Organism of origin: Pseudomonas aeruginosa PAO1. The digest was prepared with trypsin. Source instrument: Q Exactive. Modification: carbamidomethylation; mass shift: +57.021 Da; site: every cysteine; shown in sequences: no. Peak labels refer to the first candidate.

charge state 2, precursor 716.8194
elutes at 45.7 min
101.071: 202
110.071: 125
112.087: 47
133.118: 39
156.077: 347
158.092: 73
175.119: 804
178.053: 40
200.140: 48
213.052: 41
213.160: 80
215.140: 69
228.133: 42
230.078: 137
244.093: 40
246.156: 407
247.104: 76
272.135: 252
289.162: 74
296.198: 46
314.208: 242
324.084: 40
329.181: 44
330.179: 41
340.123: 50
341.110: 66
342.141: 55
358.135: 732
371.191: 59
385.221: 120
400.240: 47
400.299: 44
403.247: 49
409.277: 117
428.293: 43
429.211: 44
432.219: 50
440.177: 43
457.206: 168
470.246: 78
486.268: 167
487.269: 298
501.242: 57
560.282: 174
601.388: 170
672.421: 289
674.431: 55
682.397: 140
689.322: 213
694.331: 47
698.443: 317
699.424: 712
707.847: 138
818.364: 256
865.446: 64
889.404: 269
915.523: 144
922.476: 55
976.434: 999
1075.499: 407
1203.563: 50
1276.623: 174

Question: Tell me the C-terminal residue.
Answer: Arginine, R.

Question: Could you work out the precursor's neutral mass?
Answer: Taking the proton mass 1.00728 off the m/z and then multiplying by 2 gives 1431.624 Da.

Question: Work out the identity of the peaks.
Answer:
imm Q	101.07
imm R-NH3	112.09
y1-NH3	158.09
y1	175.12
internal QV-CO	200.14
b2-NH3	213.05
internal QV	228.13
b2	230.08
internal DQ	244.09
y2	246.16
b3-H2O	340.12
b3-NH3	341.11
b3	358.14
a4	429.21
y4	432.22
b4-NH3	440.18
b4	457.21
y6	560.28
y7	689.32
y8	818.36
y9	889.40
y10	976.43
y11	1075.50
y12	1203.56

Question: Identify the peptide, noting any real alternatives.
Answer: NDQVSAEEGAADAR
ID confidence: 0.99
Other possibilities: nothing close
Another precursor seems to contribute: RENTPPIGGPAGEH, 2+, precursor 716.35. Ions: y1 156.08, y3 342.14, b4 501.24, b9 922.48, b13 1276.62